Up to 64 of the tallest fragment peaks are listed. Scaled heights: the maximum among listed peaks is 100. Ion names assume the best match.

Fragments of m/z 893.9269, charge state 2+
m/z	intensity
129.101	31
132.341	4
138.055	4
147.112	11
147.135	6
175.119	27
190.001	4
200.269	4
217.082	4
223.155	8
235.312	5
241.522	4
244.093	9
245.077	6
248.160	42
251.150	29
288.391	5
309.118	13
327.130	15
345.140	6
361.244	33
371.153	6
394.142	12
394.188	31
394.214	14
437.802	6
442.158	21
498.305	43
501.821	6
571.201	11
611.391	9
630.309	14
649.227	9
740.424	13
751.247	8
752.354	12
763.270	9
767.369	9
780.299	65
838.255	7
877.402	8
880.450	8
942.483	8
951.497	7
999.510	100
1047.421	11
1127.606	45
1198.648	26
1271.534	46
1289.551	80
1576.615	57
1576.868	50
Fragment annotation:
- 999.510: y9
- 1289.551: b12
- 1271.534: b12-H2O
- 1127.606: y10
- 498.305: y4
- 248.160: y2
- 361.244: y3
- 129.101: y1-H2O
- 251.150: internal-IH
- 1198.648: y11
- 442.158: b4-H2O
- 327.130: b3-H2O
- 740.424: y6
- 571.201: b5-H2O
- 1047.421: b10
- 147.112: y1
- 244.093: internal-QD
- 611.391: y5
- 223.155: internal-IH-CO
- 942.483: y8
- 345.140: b3
- 245.077: internal-DE
- 217.082: b2
Candidate: ESQDEAKGSDEIHITK
Certainty: 99%
Runners-up: none in contention
Chemical formula: C73H119N21O31 | Calculated mass: 1785.8381 Da | Precursor error: +0.6 ppm | Matched intensity: 60% | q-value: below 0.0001 | Source protein: 14-3-3 epsilon 2 (Q95W36) | Position in protein: 69-84 | Residues the ladder does not order: E1-S2, D4-E5, S9-D10

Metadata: Taxon: Schistosoma mansoni. Recorded for this sample: material: esophageal fragment; time: adult, 45 days after mouse infection. The proteins had been digested by trypsin.